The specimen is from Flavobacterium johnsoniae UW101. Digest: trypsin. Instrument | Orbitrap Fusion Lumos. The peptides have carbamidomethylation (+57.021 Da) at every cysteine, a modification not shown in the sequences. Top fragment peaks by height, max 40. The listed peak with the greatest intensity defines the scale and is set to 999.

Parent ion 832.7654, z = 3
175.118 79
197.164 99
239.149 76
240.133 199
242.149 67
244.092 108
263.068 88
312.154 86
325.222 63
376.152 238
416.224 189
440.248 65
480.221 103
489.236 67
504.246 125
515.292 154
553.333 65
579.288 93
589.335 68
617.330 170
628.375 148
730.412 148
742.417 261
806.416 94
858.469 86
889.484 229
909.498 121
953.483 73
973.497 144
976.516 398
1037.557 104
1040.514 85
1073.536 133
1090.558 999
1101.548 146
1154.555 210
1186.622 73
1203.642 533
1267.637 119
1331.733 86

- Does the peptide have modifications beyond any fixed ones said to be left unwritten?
  Yes, the peptide carries oxidation on M3 and oxidation on M20.

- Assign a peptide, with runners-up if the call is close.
    KIM(+15.99)DILQDQKINSFNLVTGM(+15.99)R (confidence 99%)

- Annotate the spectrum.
  175.118 (y1), 325.222 (b3-CH4SO), 376.152 (internal-IM(+15.99)D), 416.224 (y4-CH4SO), 440.248 (b4-CH4SO), 480.221 (y4), 489.236 (internal-IM(+15.99)DI), 504.246 (b4), 515.292 (y5-CH4SO), 553.333 (b5-CH4SO), 579.288 (y5), 589.335 (a5), 617.330 (b5), 628.375 (y6-CH4SO), 730.412 (b6), 742.417 (y7-CH4SO), 806.416 (y7), 858.469 (b7), 889.484 (y8-CH4SO), 909.498 (b8-CH4SO), 953.483 (y8), 973.497 (b8), 976.516 (y9-CH4SO), 1037.557 (b9-CH4SO), 1040.514 (y9), 1090.558 (y10-CH4SO), 1101.548 (b9), 1154.555 (y10), 1203.642 (y11-CH4SO), 1267.637 (y11), 1331.733 (y12-CH4SO)

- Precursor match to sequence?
  Error -5.3 ppm vs. calculated m/z 832.7698.

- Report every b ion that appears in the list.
  b4, b5, b6, b7, b8 and b9.

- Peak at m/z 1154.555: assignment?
  m/z 1154.555 represents y10, namely the last 10 residues (NSFNLVTGMR), charge 1+.

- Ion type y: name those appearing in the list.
  y1, y4, y5, y7, y8, y9, y10 and y11.